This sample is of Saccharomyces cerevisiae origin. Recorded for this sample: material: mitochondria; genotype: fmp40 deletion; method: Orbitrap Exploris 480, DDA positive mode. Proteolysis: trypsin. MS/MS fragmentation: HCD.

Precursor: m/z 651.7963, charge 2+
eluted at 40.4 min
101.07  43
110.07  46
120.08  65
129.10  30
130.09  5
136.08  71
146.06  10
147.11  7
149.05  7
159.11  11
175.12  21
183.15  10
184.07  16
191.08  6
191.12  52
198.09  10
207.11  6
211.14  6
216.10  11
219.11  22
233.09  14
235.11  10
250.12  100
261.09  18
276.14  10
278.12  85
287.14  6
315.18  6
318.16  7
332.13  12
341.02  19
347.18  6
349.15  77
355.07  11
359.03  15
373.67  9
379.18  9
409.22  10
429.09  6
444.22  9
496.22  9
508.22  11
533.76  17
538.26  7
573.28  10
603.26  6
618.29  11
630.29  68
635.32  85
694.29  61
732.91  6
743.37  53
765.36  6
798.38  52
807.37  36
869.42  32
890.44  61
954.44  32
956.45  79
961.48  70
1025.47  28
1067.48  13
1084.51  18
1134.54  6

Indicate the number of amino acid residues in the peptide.
Length: 11 residues.

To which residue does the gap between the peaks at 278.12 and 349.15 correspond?
gap=71.03; residue=alanine (A); residue mass=71.04

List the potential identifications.
NYAFLGEEGM[Oxidation]R (99%)

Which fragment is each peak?
  175.12 y1
  379.18 y3
  508.22 y4
  694.29 y6
  807.37 y7
  954.44 y8
  1025.47 y9
  278.12 b2
  349.15 b3
  496.22 b4
  315.18 y3-CH4SO
  444.22 y4-CH4SO
  630.29 y6-CH4SO
  743.37 y7-CH4SO
  890.44 y8-CH4SO
  961.48 y9-CH4SO
  261.09 b2-NH3
  332.13 b3-NH3
  250.12 a2
  120.08 F immonium
  136.08 Y immonium

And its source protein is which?
tRNA threonylcarbamoyladenosine dehydratase 1 (TCD1, P38756), residues 60 to 70.

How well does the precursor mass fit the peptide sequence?
Compared with the calculated m/z (651.7928), the error amounts to +5.4 ppm.

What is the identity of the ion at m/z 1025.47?
m/z 1025.47 is y9: the last 9 residues (AFLGEEGMR), charge 1+.

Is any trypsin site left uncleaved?
No, none.